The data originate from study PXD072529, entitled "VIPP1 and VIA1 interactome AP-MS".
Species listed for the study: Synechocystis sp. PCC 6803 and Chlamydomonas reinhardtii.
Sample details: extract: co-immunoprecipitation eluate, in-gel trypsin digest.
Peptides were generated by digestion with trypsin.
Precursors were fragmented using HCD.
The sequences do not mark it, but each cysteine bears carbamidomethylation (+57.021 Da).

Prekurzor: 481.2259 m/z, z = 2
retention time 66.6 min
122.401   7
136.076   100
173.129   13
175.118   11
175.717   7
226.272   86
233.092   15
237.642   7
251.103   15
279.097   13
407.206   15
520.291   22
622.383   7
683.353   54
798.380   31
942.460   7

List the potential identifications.
YDYLTMR (99%)

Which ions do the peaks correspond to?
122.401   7 n/a
136.076   100 immonium Y
173.129   13 n/a
175.118   11 y1
175.717   7 n/a
226.272   86 n/a
233.092   15 n/a
237.642   7 n/a
251.103   15 a2
279.097   13 b2
407.206   15 y3
520.291   22 y4
622.383   7 n/a
683.353   54 y5
798.380   31 y6
942.460   7 n/a